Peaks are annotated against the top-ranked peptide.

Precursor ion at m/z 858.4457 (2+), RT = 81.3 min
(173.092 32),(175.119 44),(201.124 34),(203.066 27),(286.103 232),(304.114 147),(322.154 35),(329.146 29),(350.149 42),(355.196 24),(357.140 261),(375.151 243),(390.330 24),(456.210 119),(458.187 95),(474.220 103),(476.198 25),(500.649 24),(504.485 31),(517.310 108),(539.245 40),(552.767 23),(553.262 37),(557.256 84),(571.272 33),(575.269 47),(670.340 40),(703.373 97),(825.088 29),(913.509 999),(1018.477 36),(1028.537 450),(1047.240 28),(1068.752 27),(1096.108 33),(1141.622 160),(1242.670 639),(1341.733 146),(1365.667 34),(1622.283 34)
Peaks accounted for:
173.09  internal TA
175.12  y1
201.12  internal VT
203.07  b2
286.10  b3-H2O
304.11  b3
357.14  b4-H2O
375.15  b4
456.21  b5-H2O
474.22  b5
517.31  y4
557.26  b6-H2O
575.27  b6
670.34  b7-H2O
703.37  y6
913.51  y8
1028.54  y9
1141.62  y10
1242.67  y11
1341.73  y12
Peptide call: SDTAVTIDPIADLTQR (99%)
Mods: none
Calculated mass: 1714.8737 Da
Matched intensity: 85%
Bond coverage: 10 of 15
Neutral mass: 1714.877 Da

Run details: Source species: Candidatus Thiodictyon syntrophicum str. Cad16. The sample: strain: Cad16T; genome: GCA_002813775.1; material: cells from in situ dialysis bag culture; medium: autotrophic Pfennig's medium II; setting: Lake Cadagno chemocline, in situ. Protease for the digest: trypsin. Spectra were acquired by HCD fragmentation; the instrument was Q Exactive.